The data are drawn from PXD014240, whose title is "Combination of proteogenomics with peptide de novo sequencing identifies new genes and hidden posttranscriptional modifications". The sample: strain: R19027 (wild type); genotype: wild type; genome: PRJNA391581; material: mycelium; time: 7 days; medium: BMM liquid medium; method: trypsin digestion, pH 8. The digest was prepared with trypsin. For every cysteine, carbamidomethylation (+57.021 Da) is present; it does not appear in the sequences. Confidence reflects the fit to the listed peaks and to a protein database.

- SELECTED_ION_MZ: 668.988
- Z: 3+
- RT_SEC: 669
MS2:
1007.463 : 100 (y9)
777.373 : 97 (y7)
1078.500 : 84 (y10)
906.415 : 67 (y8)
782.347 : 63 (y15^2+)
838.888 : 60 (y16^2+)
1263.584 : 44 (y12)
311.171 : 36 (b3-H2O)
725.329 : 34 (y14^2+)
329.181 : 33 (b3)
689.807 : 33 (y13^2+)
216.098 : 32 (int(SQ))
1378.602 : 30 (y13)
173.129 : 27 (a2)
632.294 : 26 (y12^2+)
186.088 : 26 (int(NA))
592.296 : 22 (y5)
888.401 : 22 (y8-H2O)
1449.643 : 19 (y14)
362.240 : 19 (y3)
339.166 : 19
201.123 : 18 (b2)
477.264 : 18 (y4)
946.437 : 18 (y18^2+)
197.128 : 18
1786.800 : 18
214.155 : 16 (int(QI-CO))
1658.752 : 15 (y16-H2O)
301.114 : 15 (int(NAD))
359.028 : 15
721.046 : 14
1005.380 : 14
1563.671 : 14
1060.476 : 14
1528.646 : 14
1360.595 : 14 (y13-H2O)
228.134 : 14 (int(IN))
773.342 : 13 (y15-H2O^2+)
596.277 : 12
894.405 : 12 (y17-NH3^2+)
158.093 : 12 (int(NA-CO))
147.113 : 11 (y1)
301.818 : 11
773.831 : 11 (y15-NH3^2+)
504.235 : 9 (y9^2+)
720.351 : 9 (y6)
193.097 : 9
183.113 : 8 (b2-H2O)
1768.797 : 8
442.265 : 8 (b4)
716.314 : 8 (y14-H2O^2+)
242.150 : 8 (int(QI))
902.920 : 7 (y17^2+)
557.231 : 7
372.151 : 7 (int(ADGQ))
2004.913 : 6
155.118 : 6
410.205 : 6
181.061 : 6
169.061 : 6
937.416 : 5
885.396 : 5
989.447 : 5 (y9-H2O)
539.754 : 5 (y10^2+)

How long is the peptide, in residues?
19 residues long.

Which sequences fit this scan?
LSQINADGQATEGQDDSKK [99%]

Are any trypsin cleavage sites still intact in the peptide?
1 skipped, after K18.

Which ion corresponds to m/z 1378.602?
m/z 1378.602 is labelled y13, which refers to the last 13 residues (DGQATEGQDDSKK), charge 1+.